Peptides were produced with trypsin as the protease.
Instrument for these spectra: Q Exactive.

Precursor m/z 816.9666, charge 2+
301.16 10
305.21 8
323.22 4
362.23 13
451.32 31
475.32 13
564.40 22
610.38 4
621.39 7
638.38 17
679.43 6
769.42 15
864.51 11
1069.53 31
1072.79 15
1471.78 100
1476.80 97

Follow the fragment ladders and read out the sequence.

The precursor has m/z 816.9666 and charge 2+, which gives a neutral mass of 1631.919 Da.

We read the y series from the C-terminus, starting from water plus a proton (19.018):
y1 451.32: +432.30 = K(+304.21)
y2 564.40: +113.08 = L/I
y3 679.43: +115.03 = D
y5 864.51: +185.08 = a gap that may be A + N, or G + Q (this step gives no order)
Interval from the last y ion to the full peptide (MH+): 768.42 = residues left unassigned

b ladder, starting at 1.007 for a proton, read from the N-terminus:
b1 362.23: +361.22 = G with the terminal +304.21
b2 475.32: +113.09 = L/I
b3 638.38: +163.06 = Y
b4 769.42: +131.04 = M
b ion 1069.53: +300.11 = a gap that may be H + Y, or N + W (this step gives no order)
Beyond the last b ion, up to the whole peptide (MH+, less water): 545.39 = a gap that may be K(+304.21) + L/I (this step gives no order)

Together the steps give (tmtpro)-GLYM<gap 185.08>DLK(tmtpro), with each open stretch written as its mass. L = Leu or Ile.

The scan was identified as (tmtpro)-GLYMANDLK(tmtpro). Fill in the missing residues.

185.08: AN, 185.080 by calculation
Peptide mass: 1631.920 Da (calculated).

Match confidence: almost certain
Interpreted peaks: {"451.32": "y1", "564.40": "y2", "679.43": "y3", "864.51": "y5", "362.23": "b1", "475.32": "b2", "638.38": "b3", "769.42": "b4", "1069.53": "b7", "610.38": "a3", "305.21": "cleaved tag"}